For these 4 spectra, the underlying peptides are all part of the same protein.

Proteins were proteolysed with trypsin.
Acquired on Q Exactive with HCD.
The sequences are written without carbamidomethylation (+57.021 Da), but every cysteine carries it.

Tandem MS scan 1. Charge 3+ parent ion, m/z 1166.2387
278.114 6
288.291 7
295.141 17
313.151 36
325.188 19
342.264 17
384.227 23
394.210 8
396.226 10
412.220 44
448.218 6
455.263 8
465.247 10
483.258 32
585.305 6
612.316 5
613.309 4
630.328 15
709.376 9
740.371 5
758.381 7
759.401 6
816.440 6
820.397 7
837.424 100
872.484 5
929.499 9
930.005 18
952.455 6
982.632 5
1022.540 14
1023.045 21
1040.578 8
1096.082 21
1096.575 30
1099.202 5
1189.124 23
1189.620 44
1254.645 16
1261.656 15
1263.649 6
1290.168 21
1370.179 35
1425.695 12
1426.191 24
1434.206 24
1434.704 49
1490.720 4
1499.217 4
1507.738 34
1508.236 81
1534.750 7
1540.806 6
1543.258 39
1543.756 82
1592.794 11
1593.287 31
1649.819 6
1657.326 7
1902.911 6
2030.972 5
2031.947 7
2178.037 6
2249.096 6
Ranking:
1. SPQVAFQCAMWFWNLNVRPVLDQGFGATTR, probability 0.99
Matched peaks: 709.376 y(7), 837.424 y(8), 952.455 y(9), 1261.656 y(12), 872.484 y(16)++, 929.499 y(17)++, 1022.540 y(18)++, 1096.082 y(19)++, 1189.124 y(20)++, 1254.645 y(21)++, 1290.168 y(22)++, 1370.179 y(23)++, 1434.206 y(24)++, 1507.738 y(25)++, 1543.258 y(26)++, 1592.794 y(27)++, 313.151 b(3), 412.220 b(4), 483.258 b(5), 630.328 b(6), 758.381 b(7), 820.397 y(8)-NH3, 1425.695 y(24)-NH3++, 1499.217 y(25)-NH3++, 1534.750 y(26)-NH3++, 295.141 b(3)-H2O, 394.210 b(4)-H2O, 465.247 b(5)-H2O, 612.316 b(6)-H2O, 613.309 b(6)-NH3, 740.371 b(7)-H2O, 384.227 a(4), 455.263 a(5), 325.188 int(PQV), 396.226 int(PQVA), 930.005 y(17)++ isotope, 1023.045 y(18)++ isotope, 1096.575 y(19)++ isotope, 1189.620 y(20)++ isotope, 1426.191 y(24)-NH3++ isotope, 1434.704 y(24)++ isotope, 1508.236 y(25)++ isotope, 1543.756 y(26)++ isotope, 1593.287 y(27)++ isotope

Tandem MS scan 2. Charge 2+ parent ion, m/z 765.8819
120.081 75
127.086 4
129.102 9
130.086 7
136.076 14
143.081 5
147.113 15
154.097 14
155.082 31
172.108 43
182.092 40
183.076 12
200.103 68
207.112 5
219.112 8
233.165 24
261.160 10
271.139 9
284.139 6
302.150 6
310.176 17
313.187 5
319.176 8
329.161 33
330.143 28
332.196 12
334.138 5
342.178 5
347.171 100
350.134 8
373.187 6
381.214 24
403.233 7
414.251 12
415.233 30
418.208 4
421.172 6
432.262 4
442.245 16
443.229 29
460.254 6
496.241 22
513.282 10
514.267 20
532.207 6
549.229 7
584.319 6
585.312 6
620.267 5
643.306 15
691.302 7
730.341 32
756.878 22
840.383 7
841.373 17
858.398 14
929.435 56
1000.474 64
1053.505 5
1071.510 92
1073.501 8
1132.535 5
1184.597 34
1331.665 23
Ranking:
1. QAFIAAAQSFDAYK, probability 0.99
Matched peaks: 147.113 y(1), 310.176 y(2), 381.214 y(3), 496.241 y(4), 643.306 y(5), 730.341 y(6), 858.398 y(7), 929.435 y(8), 1000.474 y(9), 1071.510 y(10), 1184.597 y(11), 1331.665 y(12), 200.103 b(2), 347.171 b(3), 460.254 b(4), 129.102 y(1)-H2O, 130.086 y(1)-NH3, 840.383 y(7)-H2O, 841.373 y(7)-NH3, 1053.505 y(10)-H2O, 182.092 b(2)-H2O, 183.076 b(2)-NH3, 329.161 b(3)-H2O, 330.143 b(3)-NH3, 442.245 b(4)-H2O, 443.229 b(4)-NH3, 513.282 b(5)-H2O, 514.267 b(5)-NH3, 584.319 b(6)-H2O, 1132.535 b(11)-H2O, 172.108 a(2), 319.176 a(3), 432.262 a(4), 756.878 precursor-H2O++, 143.081 int(AA), 219.112 int(AF), 233.165 int(FI-CO), 261.160 int(FI), 271.139 int(AAQ), 332.196 int(AFI), 334.138 int(FDA), 342.178 int(AAAQ), 350.134 int(SFD), 403.233 int(AFIA), 421.172 int(SFDA), 120.081 F immonium, 136.076 Y immonium

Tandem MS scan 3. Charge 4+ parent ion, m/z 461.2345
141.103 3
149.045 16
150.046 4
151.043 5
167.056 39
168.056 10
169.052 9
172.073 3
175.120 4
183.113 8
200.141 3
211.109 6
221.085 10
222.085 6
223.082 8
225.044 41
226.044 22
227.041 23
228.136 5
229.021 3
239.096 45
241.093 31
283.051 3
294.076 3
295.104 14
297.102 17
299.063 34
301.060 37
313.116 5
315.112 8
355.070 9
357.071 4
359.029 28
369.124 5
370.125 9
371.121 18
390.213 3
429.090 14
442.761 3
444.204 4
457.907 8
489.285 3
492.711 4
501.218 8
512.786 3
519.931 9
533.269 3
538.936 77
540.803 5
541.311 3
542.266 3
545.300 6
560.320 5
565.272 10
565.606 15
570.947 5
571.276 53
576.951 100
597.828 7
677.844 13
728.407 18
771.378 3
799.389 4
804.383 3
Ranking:
1. INGGECNGRRPAAVQSR, probability 0.99
Matched peaks: 175.120 y(1), 390.213 y(3), 489.285 y(4), 560.320 y(5), 728.407 y(7), 442.761 y(8)++, 457.907 y(12)+++, 519.931 y(14)+++, 538.936 y(15)+++, 576.951 y(16)+++, 228.136 b(2), 540.803 y(10)-NH3++, 597.828 y(11)-NH3++, 677.844 y(12)-NH3++, 799.389 y(15)-NH3++, 211.109 b(2)-NH3, 200.141 a(2)

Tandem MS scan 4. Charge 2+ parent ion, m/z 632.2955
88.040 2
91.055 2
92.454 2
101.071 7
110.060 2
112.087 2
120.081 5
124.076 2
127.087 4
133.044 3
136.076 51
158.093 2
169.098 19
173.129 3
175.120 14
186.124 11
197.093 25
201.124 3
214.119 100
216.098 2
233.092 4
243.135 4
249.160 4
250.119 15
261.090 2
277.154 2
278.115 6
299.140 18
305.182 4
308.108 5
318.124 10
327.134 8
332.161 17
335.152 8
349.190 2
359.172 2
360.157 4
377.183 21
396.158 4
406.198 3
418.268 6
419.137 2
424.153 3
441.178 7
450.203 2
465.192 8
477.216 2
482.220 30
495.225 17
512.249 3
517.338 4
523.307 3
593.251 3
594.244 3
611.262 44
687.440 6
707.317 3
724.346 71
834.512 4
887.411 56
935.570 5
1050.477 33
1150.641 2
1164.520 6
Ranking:
1. VNYYLEFCR, probability 0.99
Matched peaks: 175.120 y(1), 335.152 y(2), 482.220 y(3), 611.262 y(4), 724.346 y(5), 887.411 y(6), 1050.477 y(7), 1164.520 y(8), 214.119 b(2), 377.183 b(3), 158.093 y(1)-NH3, 318.124 y(2)-NH3, 465.192 y(3)-NH3, 593.251 y(4)-H2O, 707.317 y(5)-NH3, 197.093 b(2)-NH3, 359.172 b(3)-H2O, 360.157 b(3)-NH3, 186.124 a(2), 349.190 a(3), 243.135 int(LE), 249.160 int(YL-CO), 250.119 int(NY-CO), 277.154 int(YL), 278.115 int(NY), 299.140 int(YY-CO), 308.108 int(FC), 327.134 int(YY), 406.198 int(YLE), 441.178 int(NYY), 112.087 R-NH3 immonium, 120.081 F immonium, 133.044 C(cam) immonium, 136.076 Y immonium
Likely also present: ISQTFGLVIGTK (2+), giving 201.124 b(2), 305.182 y(3), 418.268 y(4), 517.338 y(5), 687.440 y(7), 834.512 y(8)

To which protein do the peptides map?
Endochitinase At2g43620 (At2g43620, O22841, Arabidopsis thaliana).

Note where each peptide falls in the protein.
QAFIAAAQSFDAYK (119-132), SPQVAFQCAMWFWNLNVRPVLDQGFGATTR (215-244), INGGECNGRRPAAVQSR (246-262), VNYYLEFCR (263-271).

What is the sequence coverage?
Of 283 residues, they cover 70 (25%).